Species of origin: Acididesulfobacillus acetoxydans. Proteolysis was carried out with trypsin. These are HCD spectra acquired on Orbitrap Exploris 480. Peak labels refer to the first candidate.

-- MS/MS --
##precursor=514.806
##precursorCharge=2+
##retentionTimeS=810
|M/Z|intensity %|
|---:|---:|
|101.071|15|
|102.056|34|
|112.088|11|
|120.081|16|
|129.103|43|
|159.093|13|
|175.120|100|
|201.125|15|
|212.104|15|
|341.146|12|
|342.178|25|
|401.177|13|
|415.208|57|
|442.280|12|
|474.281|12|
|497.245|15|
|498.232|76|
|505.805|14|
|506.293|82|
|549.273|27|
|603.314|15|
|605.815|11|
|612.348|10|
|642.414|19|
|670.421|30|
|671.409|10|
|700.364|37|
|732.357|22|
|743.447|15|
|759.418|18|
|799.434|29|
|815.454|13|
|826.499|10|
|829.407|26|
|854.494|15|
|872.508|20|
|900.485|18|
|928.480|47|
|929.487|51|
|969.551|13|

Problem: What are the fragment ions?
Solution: 112.088 R-NH3 immonium; 120.081 F immonium; 175.120 y1; 342.178 y3-NH3; 474.281 b4; 505.805 precursor-H2O++; 506.293 precursor-NH3++; 612.348 y6; 759.418 y7; 826.499 a8; 854.494 b8; 872.508 y8

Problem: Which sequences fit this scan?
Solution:
1. RIFGPVPSR (firm)

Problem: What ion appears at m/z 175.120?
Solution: m/z: 175.120 | Ion: y1 | Description: the last residue (R), charge 1+